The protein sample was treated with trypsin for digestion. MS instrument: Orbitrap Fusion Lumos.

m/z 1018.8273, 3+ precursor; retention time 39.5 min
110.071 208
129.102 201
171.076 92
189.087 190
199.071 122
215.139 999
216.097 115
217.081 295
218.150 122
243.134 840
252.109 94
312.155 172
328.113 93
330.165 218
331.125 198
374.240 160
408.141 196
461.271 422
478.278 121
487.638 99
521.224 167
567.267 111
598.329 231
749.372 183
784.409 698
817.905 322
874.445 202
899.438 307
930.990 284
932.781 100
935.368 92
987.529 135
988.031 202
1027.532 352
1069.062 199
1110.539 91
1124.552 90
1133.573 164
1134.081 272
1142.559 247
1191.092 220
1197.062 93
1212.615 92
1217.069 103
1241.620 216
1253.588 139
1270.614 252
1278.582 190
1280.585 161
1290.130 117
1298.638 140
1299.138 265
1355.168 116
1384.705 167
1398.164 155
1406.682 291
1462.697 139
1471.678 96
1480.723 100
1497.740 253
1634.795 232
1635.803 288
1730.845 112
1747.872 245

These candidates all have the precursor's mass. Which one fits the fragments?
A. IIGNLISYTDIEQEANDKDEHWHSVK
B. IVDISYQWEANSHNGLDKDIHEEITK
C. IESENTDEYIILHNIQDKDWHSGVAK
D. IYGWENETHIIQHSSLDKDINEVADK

Option C.

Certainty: 0.99
Fragment ions: 215.139 is a2; 243.134 is b2; 784.409 is y7; 461.271 is y5; 1027.532 is y9; 817.905 is y14++; 899.438 is y8; 217.081 is int(ES); 1406.682 is y24++; 1635.803 is y14 iso1; 930.990 is y16++; 1134.081 is y19++ iso1; 1299.138 is y22++ iso1; 1497.740 is y13; 1270.614 is y11; 1142.559 is y10; 1747.872 is y15; 1634.795 is y14; 598.329 is y6; 1191.092 is y20++; 330.165 is b3; 1241.620 is y21++; 110.071 is immonium H; 874.445 is y15++; 988.031 is y17++ iso1; 129.102 is y1-H2O; 1069.062 is y18++; 331.125 is int(SEN); 408.141 is int(DEY); 189.087 is int(ES-CO); 749.372 is y13++; 312.155 is b3-H2O; 521.224 is int(DEYI); 1133.573 is y19++; 374.240 is y4; 1398.164 is y24-NH3++; 1298.638 is y22++; 1253.588 is y11-NH3; 1462.697 is y25-NH3++; 987.529 is y17++; 218.150 is y2; 199.071 is int(ES-H2O); 478.278 is int(ILHN); 1290.130 is y22-NH3++; 216.097 is int(NT); 1730.845 is y15-NH3; 567.267 is int(KDWH); 1480.723 is y13-NH3; 252.109 is int(HN); 1124.552 is y10-H2O